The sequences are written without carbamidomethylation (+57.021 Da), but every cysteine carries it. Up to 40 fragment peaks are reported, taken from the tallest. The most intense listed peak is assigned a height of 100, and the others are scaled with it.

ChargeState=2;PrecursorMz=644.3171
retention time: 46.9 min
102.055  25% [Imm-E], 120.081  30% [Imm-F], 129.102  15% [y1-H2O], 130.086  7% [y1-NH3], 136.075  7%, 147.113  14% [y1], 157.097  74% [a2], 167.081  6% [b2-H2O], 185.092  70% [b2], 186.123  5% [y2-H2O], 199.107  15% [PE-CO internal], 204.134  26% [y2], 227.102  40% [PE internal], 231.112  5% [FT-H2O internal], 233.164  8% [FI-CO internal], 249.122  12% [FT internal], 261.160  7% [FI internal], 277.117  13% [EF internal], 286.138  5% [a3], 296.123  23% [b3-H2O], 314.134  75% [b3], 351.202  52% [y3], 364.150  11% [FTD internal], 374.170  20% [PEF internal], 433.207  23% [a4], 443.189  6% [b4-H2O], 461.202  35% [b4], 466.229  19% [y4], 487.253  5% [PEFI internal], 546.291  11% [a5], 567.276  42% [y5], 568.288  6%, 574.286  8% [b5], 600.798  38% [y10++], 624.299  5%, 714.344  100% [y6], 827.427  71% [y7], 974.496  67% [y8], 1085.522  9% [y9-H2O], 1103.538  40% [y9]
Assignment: SPEFIFTDFGK
Assignment confidence: 0.99
Mods: none; Elemental formula: C62H86N12O18

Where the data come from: Proteins were proteolysed with trypsin. MS used: Q Exactive Plus.